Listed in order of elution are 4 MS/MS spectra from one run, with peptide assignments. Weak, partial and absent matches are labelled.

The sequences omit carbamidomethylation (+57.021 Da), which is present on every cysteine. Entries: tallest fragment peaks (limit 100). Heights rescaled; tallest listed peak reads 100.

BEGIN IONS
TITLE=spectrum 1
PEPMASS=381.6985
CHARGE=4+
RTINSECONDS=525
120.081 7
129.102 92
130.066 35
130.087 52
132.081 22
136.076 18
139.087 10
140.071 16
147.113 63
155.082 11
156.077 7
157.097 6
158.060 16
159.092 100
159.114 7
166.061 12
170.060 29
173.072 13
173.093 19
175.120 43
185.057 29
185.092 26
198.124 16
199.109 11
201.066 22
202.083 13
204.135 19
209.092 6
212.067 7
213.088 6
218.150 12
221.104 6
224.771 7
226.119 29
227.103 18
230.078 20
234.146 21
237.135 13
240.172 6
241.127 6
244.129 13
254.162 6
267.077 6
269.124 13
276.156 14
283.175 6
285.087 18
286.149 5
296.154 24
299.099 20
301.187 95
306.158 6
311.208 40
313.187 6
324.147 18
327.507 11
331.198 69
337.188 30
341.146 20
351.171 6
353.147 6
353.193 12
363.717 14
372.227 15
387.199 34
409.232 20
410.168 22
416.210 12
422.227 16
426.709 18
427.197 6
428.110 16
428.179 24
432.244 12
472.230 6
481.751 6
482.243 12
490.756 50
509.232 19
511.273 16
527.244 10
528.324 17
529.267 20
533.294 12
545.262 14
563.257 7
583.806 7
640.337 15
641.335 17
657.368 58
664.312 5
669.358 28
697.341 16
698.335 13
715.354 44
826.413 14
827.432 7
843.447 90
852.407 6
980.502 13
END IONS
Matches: {"KDNSVHWERPQK": 0.99}
Mods: none
Matched intensity: 38%
What each peak is:
y1: 147.11
y3: 372.23
y4: 528.32
y5: 657.37
y6: 843.45
y6++: 422.23
y7: 980.50
y7++: 490.76
y7+++: 327.51
y9++: 583.81
y11++: 698.34
b2: 244.13
y1-H2O: 129.10
y1-NH3: 130.09
y5-NH3: 640.34
y6-NH3: 826.41
y7-H2O++: 481.75
y7-NH3++: 482.24
b2-H2O: 226.12
b2-NH3: 227.10
b3-NH3: 341.15
b4-H2O: 427.20
b4-NH3: 428.18
b5-NH3: 527.24
int WER: 472.23
imm W: 159.09

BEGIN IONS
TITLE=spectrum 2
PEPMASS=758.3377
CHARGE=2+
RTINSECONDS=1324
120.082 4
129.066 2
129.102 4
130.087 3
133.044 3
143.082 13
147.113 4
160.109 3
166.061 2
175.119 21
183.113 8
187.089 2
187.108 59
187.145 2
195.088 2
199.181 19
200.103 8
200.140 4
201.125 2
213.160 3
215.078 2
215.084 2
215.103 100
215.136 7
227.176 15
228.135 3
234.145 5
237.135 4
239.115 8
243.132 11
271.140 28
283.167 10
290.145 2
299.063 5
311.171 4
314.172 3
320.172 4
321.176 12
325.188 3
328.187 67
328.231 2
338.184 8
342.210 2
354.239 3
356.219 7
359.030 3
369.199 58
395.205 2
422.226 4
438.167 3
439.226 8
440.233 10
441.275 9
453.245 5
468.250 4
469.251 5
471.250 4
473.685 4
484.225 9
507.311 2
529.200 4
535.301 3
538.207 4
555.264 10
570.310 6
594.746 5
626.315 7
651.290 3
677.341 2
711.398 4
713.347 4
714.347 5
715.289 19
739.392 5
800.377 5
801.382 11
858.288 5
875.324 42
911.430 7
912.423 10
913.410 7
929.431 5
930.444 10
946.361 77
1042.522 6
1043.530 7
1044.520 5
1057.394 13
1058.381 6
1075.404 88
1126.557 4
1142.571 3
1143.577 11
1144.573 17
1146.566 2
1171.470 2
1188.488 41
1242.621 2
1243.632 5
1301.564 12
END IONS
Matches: {"DVLLEACCADGHR": 0.99}
Mods: only the fixed ones
Matched intensity: 67%
What each peak is:
y1: 175.12
y3: 369.20
y4: 484.23
y5: 555.26
y6: 715.29
y7: 875.32
y7++: 438.17
y8: 946.36
y8++: 473.69
y9: 1075.40
y9++: 538.21
y10: 1188.49
y10++: 594.75
y11: 1301.56
y11++: 651.29
b2: 215.10
b3: 328.19
b4: 441.28
b5: 570.31
b7: 801.38
y7-NH3: 858.29
y9-H2O: 1057.39
y9-NH3: 1058.38
y9-H2O++: 529.20
y10-NH3: 1171.47
a2: 187.11
int GH: 195.09
int LL-CO: 199.18
int VL: 213.16
int LL: 227.18
int LE: 243.13
int LEA: 314.17
int LLE: 356.22
imm C(cam): 133.04

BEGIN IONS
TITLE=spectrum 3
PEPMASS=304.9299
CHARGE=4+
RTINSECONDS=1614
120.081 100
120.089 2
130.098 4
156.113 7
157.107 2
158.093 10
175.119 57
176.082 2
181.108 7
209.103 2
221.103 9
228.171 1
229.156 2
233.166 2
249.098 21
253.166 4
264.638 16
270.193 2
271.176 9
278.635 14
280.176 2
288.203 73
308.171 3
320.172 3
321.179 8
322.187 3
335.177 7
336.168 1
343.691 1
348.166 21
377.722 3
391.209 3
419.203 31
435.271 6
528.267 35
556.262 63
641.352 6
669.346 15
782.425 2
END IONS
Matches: {"[-18.0106]-EHVAHLLFLR": 0.75, "other": 0.25}
What each peak is:
y1: 175.12
y2: 288.20
y3: 435.27
b2: 249.10
b3: 348.17
b4: 419.20
b5: 556.26
b5++: 278.64
b6: 669.35
b6++: 335.18
b7: 782.43
y1-H2O: 157.11
y1-NH3: 158.09
y2-H2O: 270.19
y2-NH3: 271.18
a2: 221.10
a3: 320.17
a4: 391.21
a5: 528.27
a6: 641.35
int AH-CO: 181.11
int AH: 209.10
int HVA: 308.17
int AHL: 322.19
imm F: 120.08

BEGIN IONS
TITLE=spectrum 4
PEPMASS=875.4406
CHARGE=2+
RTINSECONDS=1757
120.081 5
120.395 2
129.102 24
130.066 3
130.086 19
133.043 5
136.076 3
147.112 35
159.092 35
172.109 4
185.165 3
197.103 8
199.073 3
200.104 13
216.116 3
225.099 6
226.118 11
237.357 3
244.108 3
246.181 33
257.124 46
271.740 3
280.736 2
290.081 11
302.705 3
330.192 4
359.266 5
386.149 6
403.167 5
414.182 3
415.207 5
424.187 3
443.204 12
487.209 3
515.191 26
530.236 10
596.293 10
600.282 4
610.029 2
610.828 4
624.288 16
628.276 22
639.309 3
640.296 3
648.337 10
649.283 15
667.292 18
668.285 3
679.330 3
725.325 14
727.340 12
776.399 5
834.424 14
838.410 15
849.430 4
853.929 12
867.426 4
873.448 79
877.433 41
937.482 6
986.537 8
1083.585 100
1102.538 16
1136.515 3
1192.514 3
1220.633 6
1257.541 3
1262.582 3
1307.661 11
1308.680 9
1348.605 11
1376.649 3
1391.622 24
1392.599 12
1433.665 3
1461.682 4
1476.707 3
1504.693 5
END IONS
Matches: {"[+43.0058]-GVGWSHPLPQCEIVK": 0.90}
Mods: carbamylation on the N-terminus
Matched intensity: 79%
What each peak is:
y1: 147.11
y2: 246.18
y3: 359.27
y5: 648.34
y6: 776.40
y7: 873.45
y8: 986.54
y9: 1083.59
y10: 1220.63
y10++: 610.83
y11: 1307.66
b2: 200.10
b3: 257.12
b4: 443.20
b5: 530.24
b6: 667.29
b8: 877.43
b10: 1102.54
b11: 1262.58
b12: 1391.62
b13: 1504.69
y1-H2O: 129.10
y1-NH3: 130.09
y12-NH3: 1476.71
b6-H2O: 649.28
a2: 172.11
a4: 415.21
a8: 849.43
int SH-CO: 197.10
int SH: 225.10
int PQ: 226.12
int GW: 244.11
int CE: 290.08
int PQC: 386.15
int CEI: 403.17
int PQCE: 515.19
int PQCEI: 628.28
int PLPQCE: 725.33
int PQCEIV: 727.34
imm C(cam): 133.04
imm W: 159.09

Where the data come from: The specimen is from Homo sapiens. The sample: material: serum; clinical group: HLA-conferred type 1 diabetes risk. The enzyme used for digestion was trypsin. Peptides were fragmented with HCD and the spectra were recorded on Q Exactive HF.